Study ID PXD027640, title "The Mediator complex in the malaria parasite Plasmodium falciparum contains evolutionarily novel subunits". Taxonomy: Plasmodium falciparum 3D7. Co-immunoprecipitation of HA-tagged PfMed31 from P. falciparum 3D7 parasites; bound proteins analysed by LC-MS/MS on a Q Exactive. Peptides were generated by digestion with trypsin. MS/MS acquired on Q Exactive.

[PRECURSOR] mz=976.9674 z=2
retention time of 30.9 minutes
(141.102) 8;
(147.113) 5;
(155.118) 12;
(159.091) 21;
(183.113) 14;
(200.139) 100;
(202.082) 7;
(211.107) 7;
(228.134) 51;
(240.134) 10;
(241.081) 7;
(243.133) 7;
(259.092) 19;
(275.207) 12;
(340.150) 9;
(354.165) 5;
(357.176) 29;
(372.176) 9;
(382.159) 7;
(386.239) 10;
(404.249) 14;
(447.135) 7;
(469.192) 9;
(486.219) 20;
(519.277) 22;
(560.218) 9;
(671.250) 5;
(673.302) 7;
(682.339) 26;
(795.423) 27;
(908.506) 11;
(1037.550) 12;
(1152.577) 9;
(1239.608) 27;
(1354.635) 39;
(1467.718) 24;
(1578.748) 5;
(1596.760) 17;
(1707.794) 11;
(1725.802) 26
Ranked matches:
1. NIEELDSDEILYDEKK (prob. 0.99)
Formula: C84H133N19O34
Mass error: -3.1 ppm
Explained intensity: 85%
Bonds covered: 14 of 15
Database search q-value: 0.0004
Precursor neutral mass: 1951.920 Da
Order not shown by the fragments: N1-I2
Peak identities:
(141.102) 8 <unknown>;
(147.113) 5 <y_1>;
(155.118) 12 <unknown>;
(159.091) 21 <unknown>;
(183.113) 14 <unknown>;
(200.139) 100 <a_2>;
(202.082) 7 <unknown>;
(211.107) 7 <b_2-NH3>;
(228.134) 51 <b_2>;
(240.134) 10 <unknown>;
(241.081) 7 <int EE-H2O>;
(243.133) 7 <int IE>;
(259.092) 19 <int EE>;
(275.207) 12 <y_2>;
(340.150) 9 <b_3-NH3>;
(354.165) 5 <int IEE-H2O>;
(357.176) 29 <b_3>;
(372.176) 9 <int IEE>;
(382.159) 7 <unknown>;
(386.239) 10 <y_3-H2O>;
(404.249) 14 <y_3>;
(447.135) 7 <int DSDE>;
(469.192) 9 <b_4-NH3>;
(486.219) 20 <b_4>;
(519.277) 22 <y_4>;
(560.218) 9 <unknown>;
(671.250) 5 <unknown>;
(673.302) 7 <unknown>;
(682.339) 26 <y_5>;
(795.423) 27 <y_6>;
(908.506) 11 <y_7>;
(1037.550) 12 <y_8>;
(1152.577) 9 <y_9>;
(1239.608) 27 <y_10>;
(1354.635) 39 <y_11>;
(1467.718) 24 <y_12>;
(1578.748) 5 <y_13-H2O>;
(1596.760) 17 <y_13>;
(1707.794) 11 <y_14-H2O>;
(1725.802) 26 <y_14>